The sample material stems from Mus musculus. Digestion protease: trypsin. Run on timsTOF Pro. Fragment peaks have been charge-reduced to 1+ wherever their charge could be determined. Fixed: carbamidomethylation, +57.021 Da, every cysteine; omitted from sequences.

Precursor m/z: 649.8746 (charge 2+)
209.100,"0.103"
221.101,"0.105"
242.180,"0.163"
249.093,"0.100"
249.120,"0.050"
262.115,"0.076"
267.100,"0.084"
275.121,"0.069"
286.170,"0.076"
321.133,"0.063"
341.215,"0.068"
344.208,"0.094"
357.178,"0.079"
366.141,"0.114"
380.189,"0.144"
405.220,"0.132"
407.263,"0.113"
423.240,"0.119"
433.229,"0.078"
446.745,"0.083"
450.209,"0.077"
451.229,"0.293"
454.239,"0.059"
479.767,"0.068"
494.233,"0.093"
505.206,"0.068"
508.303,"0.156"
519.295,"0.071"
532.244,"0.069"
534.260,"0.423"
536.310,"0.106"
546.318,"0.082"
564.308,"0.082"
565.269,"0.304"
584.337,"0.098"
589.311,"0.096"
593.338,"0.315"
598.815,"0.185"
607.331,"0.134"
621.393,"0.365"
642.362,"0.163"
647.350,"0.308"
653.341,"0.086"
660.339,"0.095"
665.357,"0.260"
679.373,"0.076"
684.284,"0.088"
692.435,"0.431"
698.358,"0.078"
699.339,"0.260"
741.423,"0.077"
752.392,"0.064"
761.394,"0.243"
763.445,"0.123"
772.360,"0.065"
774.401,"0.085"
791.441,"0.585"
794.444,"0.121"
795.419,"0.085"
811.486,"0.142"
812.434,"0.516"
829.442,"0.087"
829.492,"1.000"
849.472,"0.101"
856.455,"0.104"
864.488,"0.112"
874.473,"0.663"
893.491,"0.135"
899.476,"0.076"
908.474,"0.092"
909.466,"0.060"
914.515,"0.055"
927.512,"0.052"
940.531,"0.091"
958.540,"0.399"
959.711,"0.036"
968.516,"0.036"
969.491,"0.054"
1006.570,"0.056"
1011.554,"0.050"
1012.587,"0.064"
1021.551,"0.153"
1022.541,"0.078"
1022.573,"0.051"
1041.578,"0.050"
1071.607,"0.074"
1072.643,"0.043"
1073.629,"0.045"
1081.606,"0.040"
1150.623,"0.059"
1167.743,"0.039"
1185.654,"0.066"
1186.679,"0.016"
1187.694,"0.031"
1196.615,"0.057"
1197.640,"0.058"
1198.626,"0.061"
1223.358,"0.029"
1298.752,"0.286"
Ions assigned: 407.263 = y3 +FLK | 508.303 = y4 +T | 621.393 = y5 +L | 692.435 = y6 +A | 829.492 = y7 +H | 958.540 = y8 +E | 479.767 = y8(2+) | 1071.607 = y9 +I | 536.310 = y9(2+) | 1185.654 = y10 +N | 593.338 = y10(2+) | 341.215 = b3 +INI | 607.331 = b5 +EH | 791.441 = b7 +AL | 446.745 = b8(2+) +T | 811.486 = y7-H2O | 940.531 = y8-H2O | 584.337 = y10-H2O(2+) | 589.311 = b5-H2O | 660.339 = b6-H2O | 774.401 = b7-NH3 | 874.473 = b8-H2O | 1021.551 = b9-H2O | 1022.541 = b9-NH3 | 763.445 = a7 | 209.100 = int(HA) | 249.120 = int(TF) | 380.189 = int(IEH) | 451.229 = int(IEHA) | 494.233 = int(NIEH)
Assignment: INIEHALTFLK
Match probability: 99%
Close rivals: none
Chemical formula: C61H99N15O16
Monoisotopic mass: 1297.7394 Da
Mass error: -3.7 ppm
Matched intensity: 46%
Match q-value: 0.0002
Protein: Nesprin-2 (Syne2, Q6ZWQ0)
Location: 92-102
Residues the ladder does not order: F9-K11